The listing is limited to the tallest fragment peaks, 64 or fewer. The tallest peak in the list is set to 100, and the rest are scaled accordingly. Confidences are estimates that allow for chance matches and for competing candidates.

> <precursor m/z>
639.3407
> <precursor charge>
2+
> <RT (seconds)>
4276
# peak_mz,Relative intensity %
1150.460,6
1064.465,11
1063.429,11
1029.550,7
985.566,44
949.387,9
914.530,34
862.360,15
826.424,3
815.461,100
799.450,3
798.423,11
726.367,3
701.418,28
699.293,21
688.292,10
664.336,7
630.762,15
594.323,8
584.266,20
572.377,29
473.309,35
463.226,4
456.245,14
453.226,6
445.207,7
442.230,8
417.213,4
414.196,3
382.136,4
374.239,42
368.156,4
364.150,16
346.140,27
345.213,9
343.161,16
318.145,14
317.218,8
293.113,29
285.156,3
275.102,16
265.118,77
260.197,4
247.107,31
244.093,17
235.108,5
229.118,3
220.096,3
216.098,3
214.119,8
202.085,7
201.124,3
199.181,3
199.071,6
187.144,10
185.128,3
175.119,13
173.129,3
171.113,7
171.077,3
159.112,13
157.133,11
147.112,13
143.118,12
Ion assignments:
y(1): 147.112
y(2): 260.197
y(3): 317.218
y(4): 374.239
y(5): 473.309
y(6): 572.377
y(7): 701.418
y(8): 815.461
y(9): 914.530
y(10): 985.566
b(2): 293.113
b(3): 364.150
b(2)-H2O: 275.102
b(3)-H2O: 346.140
b(4)-H2O: 445.207
b(6)-H2O: 688.292
a(2): 265.118
internal AV-CO: 143.118
internal AV: 171.113
internal EV-CO: 201.124
internal VN: 214.119
internal EV: 229.118
internal YA: 235.108
internal NE: 244.093
internal AVN: 285.156
internal VNE: 343.161
internal AVNE: 414.196
internal VNEV: 442.230
Suggested sequence: EYAVNEVVGGIK (near certain, 99%)
Formula: C57H92N14O19
Theoretical neutral mass: 1276.6663 Da
Error: +0.4 ppm
Backbone bonds with an ion: 10 of 11
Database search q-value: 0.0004
Protein match: Mortality factor 4-like protein 2 (Morf4l2, Q6QI89)
Measured neutral mass: 1276.667 Da
Residues the ladder does not order: E1-Y2
Likely interfering peptide: QSNSYDMFMR (2+), giving y(1) 175.119, b(2) 216.098, y(3) 453.226, y(4) 584.266, y(5) 699.293, y(6) 862.360, y(7) 949.387, y(8) 1063.429, y(9) 1150.460

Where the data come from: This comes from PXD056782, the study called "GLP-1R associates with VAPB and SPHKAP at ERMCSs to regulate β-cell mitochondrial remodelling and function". The sample material stems from Rattus norvegicus. Digestion was done with trypsin. Fragment spectra were generated by HCD and measured on Q Exactive.